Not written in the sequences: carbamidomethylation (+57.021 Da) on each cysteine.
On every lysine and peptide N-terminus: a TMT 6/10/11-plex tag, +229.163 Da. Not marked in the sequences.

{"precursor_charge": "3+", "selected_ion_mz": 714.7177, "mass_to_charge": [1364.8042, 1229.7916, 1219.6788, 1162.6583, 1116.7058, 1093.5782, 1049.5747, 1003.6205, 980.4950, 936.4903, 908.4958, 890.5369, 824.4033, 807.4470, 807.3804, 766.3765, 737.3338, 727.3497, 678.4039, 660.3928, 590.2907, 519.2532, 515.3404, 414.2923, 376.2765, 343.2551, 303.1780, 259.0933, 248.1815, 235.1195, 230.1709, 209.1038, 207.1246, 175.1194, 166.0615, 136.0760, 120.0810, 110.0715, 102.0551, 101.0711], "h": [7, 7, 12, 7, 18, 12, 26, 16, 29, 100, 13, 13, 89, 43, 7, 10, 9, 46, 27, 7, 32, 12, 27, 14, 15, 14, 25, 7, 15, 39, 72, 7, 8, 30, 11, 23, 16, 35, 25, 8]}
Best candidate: LATYEEILGVPHASEQR (near certain, 99%)
Chemical formula: C92[13C]4H153N24[15N]O30
Calculated mass: 2141.1320 Da
Intensity explained: 85%
Bonds covered: 15 of 16
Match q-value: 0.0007
Protein: NBAS subunit of NRZ tethering complex (NBAS, A2RRP1)
Position in protein: 695-711
Measured neutral mass: 2141.131 Da
Residues whose order the peaks leave open: S14-E15
Peak assignments: 175.12 [y1]; 303.18 [y2]; 519.25 [y4]; 590.29 [y5]; 727.35 [y6]; 824.40 [y7]; 980.50 [y9]; 1093.58 [y10]; 343.26 [b1]; 414.29 [b2]; 515.34 [b3]; 678.40 [b4]; 807.45 [b5]; 936.49 [b6]; 1049.57 [b7]; 1162.66 [b8]; 1219.68 [b9]; 807.38 [y7-NH3]; 660.39 [b4-H2O]; 908.50 [a6]; 207.12 [internal PH-CO]; 209.10 [internal HA]; 235.12 [internal PH]; 259.09 [internal EE]; 101.07 [immonium Q]; 102.06 [immonium E]; 110.07 [immonium H]; 136.08 [immonium Y]; 230.17 [cleaved tag]

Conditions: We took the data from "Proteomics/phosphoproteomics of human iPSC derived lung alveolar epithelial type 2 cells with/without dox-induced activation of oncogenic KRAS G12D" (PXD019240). The biological material was derived from Homo sapiens. Sample conditions: strain: iPSC line with NKX2-1 GFP and SFTPC tdTomato reporters; material: iPSC-derived alveolar epithelial type 2 cells; genotype: doxycycline-inducible KRAS G12D in AAVS1; extract: whole proteome; tmt mix: doxycycline vs vehicle. The proteins had been digested by trypsin. Acquisition instrument: Q Exactive HF-X. Peaks come from MaxQuant's processed lists, in which most multiply charged fragments are given as 1+.